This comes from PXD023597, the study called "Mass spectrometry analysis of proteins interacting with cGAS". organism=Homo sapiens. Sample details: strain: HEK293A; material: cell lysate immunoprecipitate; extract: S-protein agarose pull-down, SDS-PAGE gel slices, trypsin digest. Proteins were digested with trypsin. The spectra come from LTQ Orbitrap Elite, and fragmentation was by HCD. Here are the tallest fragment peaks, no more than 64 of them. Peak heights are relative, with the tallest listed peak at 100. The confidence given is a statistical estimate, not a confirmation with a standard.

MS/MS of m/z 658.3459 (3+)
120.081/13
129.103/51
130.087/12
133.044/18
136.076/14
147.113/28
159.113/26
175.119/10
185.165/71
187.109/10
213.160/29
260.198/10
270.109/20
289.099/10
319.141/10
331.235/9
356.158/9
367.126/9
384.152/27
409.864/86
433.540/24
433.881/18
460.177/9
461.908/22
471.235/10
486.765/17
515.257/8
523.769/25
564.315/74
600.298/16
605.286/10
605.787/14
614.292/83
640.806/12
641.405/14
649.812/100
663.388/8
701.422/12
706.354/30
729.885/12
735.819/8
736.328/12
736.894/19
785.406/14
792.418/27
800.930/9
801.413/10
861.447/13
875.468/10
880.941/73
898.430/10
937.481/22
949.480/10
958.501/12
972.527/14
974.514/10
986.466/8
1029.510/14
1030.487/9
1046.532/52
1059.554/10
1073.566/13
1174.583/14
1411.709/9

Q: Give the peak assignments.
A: {"y1 +K": 147.113, "y2 +L": 260.198, "y3 +A": 331.235, "y6 +QLE": 701.422, "y7 +C(pam)": 875.468, "y8 +P": 972.527, "y8²⁺": 486.765, "y9 +S": 1059.554, "y10 +D": 1174.583, "y13²⁺ +GLK": 736.894, "y14²⁺ +Q": 800.930, "y15²⁺ +C(cam)": 880.941, "y16²⁺ +L": 937.481, "b2 +VL": 213.160, "y1-H2O": 129.103, "y1-NH3": 130.087, "y14-NH3²⁺": 792.418, "a2": 185.165, "Imm-C(cam)": 133.044}

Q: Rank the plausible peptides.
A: {"VLC(cam)QGLKDSPC(pam)QLEALK": "highly likely"}

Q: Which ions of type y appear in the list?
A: y1, y2, y3, y6, y7, y8, y9, y10, y13, y14, y15 and y16.

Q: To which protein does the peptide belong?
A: Ribonuclease inhibitor (RNH1, P13489), residues 189 to 205.

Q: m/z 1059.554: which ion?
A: Identity of m/z 1059.554: y9 - the last 9 residues (SPCQLEALK), charge 1+.

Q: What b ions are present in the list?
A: b2.